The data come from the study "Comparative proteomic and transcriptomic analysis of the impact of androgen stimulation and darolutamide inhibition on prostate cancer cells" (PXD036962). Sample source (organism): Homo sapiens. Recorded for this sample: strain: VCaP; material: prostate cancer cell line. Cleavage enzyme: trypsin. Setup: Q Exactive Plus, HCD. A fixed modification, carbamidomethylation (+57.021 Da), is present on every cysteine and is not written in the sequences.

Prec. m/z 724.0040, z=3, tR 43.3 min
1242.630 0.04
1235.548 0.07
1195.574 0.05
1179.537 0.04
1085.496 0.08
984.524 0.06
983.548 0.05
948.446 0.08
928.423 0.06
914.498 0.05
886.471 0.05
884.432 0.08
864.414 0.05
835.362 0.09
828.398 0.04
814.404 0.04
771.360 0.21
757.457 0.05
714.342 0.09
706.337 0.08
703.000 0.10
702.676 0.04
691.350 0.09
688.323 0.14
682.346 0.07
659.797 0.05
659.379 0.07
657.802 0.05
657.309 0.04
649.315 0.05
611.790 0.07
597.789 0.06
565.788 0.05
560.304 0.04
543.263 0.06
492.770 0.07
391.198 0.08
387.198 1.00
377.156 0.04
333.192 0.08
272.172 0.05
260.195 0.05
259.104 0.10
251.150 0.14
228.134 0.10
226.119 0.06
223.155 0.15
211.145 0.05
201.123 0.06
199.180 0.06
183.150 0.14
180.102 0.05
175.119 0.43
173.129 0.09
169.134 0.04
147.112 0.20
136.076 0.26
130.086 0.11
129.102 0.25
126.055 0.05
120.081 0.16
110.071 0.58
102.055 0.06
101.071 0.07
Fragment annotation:
mz,ion
110.07,immonium H
173.13,internal SL-CO
175.12,y1
201.12,internal SL
223.16,internal HL-CO
251.15,internal HL
259.10,b3
387.20,y3
543.26,b11^2+
611.79,b12^2+
657.80,y12^2+
688.32,y6
702.68,prec-CH4SO^3+
714.34,y13^2+
771.36,y7-CH4SO
814.40,y15^2+
835.36,y7
948.45,y8
1085.50,b11
Assignment: SNGM[Oxidation]HSLIATGHLM[Oxidation]SVDPDR (99%)
Mods: oxidation on M4 and oxidation on M14
Chemical formula: C88H144N28O32S2
Calculated monoisotopic mass: 2168.9943 Da
Precursor error: -1.9 ppm
Intensity explained: 51%
Cleavages seen: 10 of 19
Protein match: Pre-rRNA-processing protein TSR1 homolog (TSR1, Q2NL82)
Taxon: Homo sapiens
Residues whose order the peaks leave open: S1-G3, M4-H5, S6-L7, A9-G11, S15-D17, P18-D19